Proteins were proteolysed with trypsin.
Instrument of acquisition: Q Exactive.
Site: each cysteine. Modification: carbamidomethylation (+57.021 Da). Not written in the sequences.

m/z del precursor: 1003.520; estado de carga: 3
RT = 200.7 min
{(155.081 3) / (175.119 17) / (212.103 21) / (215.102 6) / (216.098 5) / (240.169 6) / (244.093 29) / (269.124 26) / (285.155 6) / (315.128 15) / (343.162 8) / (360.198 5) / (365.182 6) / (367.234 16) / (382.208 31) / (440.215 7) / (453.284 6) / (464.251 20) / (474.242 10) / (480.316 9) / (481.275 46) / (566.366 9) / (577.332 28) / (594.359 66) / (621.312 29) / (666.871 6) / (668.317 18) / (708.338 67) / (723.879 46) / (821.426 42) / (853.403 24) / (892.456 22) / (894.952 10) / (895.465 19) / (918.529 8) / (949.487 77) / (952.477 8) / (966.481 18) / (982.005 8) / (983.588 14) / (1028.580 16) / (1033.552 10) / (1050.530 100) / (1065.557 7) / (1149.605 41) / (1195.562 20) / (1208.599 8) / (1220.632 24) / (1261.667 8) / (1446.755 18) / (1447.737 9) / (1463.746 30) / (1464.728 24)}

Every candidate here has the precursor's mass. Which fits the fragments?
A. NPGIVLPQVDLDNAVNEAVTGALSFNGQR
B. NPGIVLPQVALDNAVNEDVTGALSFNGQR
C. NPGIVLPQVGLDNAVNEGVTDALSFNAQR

Choice A, NPGIVLPQVDLDNAVNEAVTGALSFNGQR.

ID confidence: confident
Ions assigned: 175.119 y1, 360.198 y3, 474.242 y4, 621.312 y5, 708.338 y6, 821.426 y7, 892.456 y8, 949.487 y9, 1050.530 y10, 1149.605 y11, 1220.632 y12, 1463.746 y14, 1447.737 y28++, 212.103 b2, 269.124 b3, 382.208 b4, 481.275 b5, 594.359 b6, 918.529 b9, 1033.552 b10, 1261.667 b12, 1446.755 b14, 365.182 b4-NH3, 464.251 b5-NH3, 577.332 b6-NH3, 453.284 a5, 566.366 a6, 155.081 internal PG, 215.102 internal VD, 216.098 internal NE-CO, 244.093 internal NE, 285.155 internal NAV, 315.128 internal NEA, 343.162 internal QVD, 367.234 internal PGIV, 440.215 internal PQVD, 480.316 internal PGIVL